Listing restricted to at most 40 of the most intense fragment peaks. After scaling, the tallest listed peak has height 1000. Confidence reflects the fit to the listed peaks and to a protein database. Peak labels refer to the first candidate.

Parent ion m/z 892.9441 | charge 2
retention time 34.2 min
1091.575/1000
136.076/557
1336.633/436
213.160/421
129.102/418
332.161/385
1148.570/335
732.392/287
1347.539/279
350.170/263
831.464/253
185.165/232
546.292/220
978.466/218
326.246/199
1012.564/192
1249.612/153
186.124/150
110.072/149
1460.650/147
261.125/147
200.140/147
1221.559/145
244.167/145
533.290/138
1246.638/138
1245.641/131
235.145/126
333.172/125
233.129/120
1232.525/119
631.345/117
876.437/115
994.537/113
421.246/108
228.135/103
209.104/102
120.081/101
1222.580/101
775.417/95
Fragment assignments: 333.172 (y3 +EGK), 533.290 (y5 +SL), 775.417 (y7 +LE), 1148.570 (y12), 1249.612 (y13 +T), 1336.633 (y14 +S), 350.170 (b3 +VSY), 129.102 (y1-H2O), 186.124 (y2-H2O), 332.161 (b3-H2O), 136.076 (imm(Y))
Suggested sequence: VSYVSTGGGAMLESLEGK (strong, 90%)
PTMs: none
Calculated mass: 1783.8662 Da
Intensity explained: 35%
Protein: Phosphoglycerate kinase (pgk, F0RHC6)
Protein positions: 369-386

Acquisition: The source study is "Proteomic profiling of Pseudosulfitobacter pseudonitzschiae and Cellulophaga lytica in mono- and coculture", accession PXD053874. Species in the dataset: Cellulophaga lytica and Pseudosulfitobacter pseudonitzschiae. The proteins underwent trypsin digestion. Data were collected with HCD fragmentation on Orbitrap Exploris 480.